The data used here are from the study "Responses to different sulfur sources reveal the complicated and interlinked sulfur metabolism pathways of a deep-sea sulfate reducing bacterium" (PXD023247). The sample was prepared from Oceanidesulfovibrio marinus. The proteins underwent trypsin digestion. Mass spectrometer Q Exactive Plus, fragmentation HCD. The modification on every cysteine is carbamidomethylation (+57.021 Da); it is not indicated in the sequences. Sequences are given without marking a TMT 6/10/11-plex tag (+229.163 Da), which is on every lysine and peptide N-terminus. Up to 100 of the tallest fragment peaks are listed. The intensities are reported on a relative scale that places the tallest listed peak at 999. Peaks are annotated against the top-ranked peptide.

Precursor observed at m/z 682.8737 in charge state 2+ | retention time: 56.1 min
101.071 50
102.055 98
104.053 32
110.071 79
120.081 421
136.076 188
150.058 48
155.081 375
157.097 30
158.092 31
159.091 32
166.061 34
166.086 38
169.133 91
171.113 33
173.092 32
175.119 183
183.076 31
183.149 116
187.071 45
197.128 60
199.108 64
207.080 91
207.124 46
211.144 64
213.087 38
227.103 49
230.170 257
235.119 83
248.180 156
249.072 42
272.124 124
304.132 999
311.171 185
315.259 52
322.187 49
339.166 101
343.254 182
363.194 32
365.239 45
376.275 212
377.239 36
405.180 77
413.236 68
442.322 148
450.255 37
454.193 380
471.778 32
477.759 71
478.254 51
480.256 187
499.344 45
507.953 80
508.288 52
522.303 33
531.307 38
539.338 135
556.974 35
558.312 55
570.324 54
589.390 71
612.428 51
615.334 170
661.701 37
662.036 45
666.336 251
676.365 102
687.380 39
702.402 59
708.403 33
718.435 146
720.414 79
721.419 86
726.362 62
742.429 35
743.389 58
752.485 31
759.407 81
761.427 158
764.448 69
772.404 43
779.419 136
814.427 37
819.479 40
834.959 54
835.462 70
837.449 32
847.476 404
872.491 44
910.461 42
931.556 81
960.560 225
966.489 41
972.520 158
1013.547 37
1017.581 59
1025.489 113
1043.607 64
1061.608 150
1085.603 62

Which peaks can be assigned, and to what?
102.055	Imm-E
104.053	Imm-M
120.081	Imm-F
150.058	y1
207.080	y2
230.170	intact tag
304.132	y3
315.259	a1
343.254	b1
405.180	y4
442.322	b2
589.390	b3
718.435	b4
819.479	a5
847.476	b5
960.560	b6
1061.608	b7

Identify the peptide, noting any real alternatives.
IVFEEITPGM
Est. probability: 99%
Other candidates: nothing close

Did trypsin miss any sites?
Missed sites: 0.

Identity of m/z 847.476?
The ion observed at m/z 847.476 is b5. It represents the first 5 residues (IVFEE), charge 1+.

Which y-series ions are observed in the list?
y1, y2, y3 and y4.

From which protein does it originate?
Ribonucleoside triphosphate reductase (E8L03_16020, A0ABX6NJY1), residues 676 to 685.